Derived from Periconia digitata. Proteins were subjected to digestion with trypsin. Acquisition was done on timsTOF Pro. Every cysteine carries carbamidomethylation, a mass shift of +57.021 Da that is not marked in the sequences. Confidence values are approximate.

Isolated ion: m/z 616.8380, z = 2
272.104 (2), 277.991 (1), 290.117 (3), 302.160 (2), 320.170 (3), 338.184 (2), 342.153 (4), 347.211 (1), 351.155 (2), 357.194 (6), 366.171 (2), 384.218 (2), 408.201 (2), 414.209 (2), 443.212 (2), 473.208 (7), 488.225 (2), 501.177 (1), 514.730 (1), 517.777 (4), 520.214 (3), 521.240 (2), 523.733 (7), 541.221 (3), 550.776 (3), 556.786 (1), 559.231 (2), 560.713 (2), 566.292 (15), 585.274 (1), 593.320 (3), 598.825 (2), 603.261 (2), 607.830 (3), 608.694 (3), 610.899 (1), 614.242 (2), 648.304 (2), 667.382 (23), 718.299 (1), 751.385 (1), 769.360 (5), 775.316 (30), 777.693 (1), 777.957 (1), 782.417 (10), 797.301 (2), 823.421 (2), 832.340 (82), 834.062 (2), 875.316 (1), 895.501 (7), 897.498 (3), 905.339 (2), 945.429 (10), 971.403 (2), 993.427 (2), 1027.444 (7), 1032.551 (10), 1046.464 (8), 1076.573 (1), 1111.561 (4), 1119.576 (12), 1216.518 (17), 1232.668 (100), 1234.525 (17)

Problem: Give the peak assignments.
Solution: 667.382 = y6 | 782.417 = y7 +D | 895.501 = y8 +L | 1032.551 = y9 +H | 1119.576 = y10 +S | 338.184 = b3 +ISH | 566.292 = b5 +LD | 320.170 = b3-H2O | 607.830 = p-H2O++ | 1232.668 = p

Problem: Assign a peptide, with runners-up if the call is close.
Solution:
1. ISHLDPNAPIR, probability 0.99

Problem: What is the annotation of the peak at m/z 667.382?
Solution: At m/z 667.382 the ion is y6, which denotes the last 6 residues (PNAPIR), charge 1+.

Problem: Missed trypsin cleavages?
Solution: No, none.

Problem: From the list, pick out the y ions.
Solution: y6, y7, y8, y9 and y10.

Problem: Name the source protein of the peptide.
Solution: Protein kinase domain-containing protein (PDIGIT_LOCUS13365, A0A9W4XW24), residues 853 to 863.